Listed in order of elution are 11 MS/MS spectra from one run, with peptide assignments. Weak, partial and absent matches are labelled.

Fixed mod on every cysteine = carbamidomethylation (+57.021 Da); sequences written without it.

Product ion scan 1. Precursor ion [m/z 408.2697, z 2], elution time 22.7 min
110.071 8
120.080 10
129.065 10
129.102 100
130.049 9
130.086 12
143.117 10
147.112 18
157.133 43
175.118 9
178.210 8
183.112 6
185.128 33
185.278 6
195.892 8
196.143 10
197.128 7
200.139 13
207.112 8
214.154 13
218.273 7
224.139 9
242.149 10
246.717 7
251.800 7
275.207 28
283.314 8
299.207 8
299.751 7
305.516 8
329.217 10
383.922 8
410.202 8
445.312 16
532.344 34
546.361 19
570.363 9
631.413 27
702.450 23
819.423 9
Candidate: LAVSGLKK
Conf.: 98%
Assignments:
m/z 147.11: y1
m/z 275.21: y2
m/z 445.31: y4
m/z 532.34: y5
m/z 631.41: y6
m/z 702.45: y7
m/z 185.13: b2
m/z 129.10: y1-H2O
m/z 130.09: y1-NH3
m/z 157.13: a2
m/z 299.21: internal-GLK

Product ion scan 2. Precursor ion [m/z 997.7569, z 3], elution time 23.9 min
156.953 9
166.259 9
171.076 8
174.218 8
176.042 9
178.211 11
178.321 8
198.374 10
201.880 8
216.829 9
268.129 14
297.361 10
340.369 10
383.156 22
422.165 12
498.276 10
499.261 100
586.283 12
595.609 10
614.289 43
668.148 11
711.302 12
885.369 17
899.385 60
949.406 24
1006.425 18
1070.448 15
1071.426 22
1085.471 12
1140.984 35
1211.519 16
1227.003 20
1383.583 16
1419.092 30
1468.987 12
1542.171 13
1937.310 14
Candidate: not identified

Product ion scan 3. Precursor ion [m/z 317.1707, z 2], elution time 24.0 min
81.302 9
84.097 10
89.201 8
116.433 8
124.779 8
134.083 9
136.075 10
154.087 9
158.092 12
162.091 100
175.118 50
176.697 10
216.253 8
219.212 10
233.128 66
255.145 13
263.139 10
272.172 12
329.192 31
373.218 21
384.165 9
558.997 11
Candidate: unassigned

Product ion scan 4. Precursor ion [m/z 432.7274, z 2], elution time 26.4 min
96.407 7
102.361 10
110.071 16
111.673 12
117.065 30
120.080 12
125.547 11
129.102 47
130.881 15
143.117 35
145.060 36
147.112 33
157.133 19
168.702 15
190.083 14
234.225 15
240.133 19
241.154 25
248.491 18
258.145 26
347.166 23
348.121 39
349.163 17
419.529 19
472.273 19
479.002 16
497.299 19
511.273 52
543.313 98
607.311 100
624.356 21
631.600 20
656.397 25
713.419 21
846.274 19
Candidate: unidentified

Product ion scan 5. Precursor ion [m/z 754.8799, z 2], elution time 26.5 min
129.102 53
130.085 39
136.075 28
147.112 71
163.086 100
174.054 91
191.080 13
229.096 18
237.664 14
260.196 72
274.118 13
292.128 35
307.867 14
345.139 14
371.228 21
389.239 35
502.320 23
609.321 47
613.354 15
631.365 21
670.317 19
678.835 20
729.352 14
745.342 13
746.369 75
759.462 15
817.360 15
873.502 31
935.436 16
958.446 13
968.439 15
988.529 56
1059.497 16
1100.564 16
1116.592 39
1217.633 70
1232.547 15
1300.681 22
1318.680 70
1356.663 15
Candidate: not identified

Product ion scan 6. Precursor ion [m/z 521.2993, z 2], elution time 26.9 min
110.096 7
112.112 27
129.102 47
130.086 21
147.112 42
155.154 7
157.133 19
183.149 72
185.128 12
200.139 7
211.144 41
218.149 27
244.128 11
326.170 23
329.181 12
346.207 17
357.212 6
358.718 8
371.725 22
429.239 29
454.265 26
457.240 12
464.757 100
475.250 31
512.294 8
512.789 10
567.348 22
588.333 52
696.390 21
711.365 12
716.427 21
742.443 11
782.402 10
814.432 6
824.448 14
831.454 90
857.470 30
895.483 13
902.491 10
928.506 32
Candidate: LADNPTGIIK
Conf.: 75%
Assignments:
m/z 147.11: y1
m/z 742.44: y7
m/z 371.73: y7^2+
m/z 857.47: y8
m/z 429.24: y8^2+
m/z 928.51: y9
m/z 464.76: y9^2+
m/z 185.13: b2
m/z 782.40: b8
m/z 895.48: b9
m/z 129.10: y1-H2O
m/z 130.09: y1-NH3
m/z 157.13: a2
m/z 512.29: precursor-H2O^2+
m/z 512.79: precursor-NH3^2+

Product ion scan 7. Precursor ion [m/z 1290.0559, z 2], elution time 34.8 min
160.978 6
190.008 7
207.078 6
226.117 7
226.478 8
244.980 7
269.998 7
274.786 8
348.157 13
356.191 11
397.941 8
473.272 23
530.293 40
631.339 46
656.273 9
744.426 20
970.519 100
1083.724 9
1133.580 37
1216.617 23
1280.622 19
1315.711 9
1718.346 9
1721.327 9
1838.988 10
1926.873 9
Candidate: no peptide assigned

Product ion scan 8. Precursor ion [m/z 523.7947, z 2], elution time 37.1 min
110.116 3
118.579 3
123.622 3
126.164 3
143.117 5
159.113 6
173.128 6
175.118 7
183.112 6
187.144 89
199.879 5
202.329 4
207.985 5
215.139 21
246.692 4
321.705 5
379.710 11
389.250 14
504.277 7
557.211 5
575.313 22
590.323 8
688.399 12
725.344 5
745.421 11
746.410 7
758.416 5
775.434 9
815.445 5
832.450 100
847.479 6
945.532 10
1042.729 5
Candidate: unknown

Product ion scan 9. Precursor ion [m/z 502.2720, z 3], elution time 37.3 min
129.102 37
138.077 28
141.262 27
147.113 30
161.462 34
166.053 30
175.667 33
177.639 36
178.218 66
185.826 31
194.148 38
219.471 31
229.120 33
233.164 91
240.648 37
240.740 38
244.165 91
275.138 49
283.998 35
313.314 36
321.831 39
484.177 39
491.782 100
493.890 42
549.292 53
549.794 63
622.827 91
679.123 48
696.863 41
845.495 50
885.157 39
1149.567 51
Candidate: LFFDHAFRINPK
Conf.: 99%
Assignments:
m/z 147.11: y1
m/z 244.17: y2
m/z 845.50: y7
m/z 491.78: y8^2+
m/z 549.29: y9^2+
m/z 622.83: y10^2+
m/z 129.10: y1-H2O
m/z 233.16: a2
m/z 549.79: y9^2+ 13C

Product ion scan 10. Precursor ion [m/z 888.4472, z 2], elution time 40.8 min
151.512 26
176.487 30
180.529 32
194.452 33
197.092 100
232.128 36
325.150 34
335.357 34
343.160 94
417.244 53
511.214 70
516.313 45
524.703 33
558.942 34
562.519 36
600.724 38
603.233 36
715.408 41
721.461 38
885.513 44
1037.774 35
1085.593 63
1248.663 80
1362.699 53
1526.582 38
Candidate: not identified

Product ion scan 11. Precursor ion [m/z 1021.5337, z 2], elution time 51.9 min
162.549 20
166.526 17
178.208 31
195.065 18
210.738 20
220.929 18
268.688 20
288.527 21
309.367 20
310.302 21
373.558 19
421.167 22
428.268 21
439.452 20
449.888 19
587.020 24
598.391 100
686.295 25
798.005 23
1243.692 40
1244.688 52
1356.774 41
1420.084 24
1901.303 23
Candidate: DGGIDEVLINTTTDPQLLK
Conf.: 60%
Assignments:
m/z 598.39: y5
m/z 1243.69: y11
m/z 1356.77: y12
m/z 686.30: b7
m/z 1244.69: y11 13C

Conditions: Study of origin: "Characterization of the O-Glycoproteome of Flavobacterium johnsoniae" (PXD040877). The sample was obtained from Flavobacterium johnsoniae UW101. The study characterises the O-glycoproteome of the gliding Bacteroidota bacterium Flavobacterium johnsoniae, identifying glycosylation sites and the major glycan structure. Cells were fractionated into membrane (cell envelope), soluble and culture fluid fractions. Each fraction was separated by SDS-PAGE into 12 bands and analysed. Sample conditions: strain: UW101; extract: SDS-PAGE gel bands, trypsin digest. The proteins were cleaved with trypsin. Instrument: Orbitrap Fusion Lumos.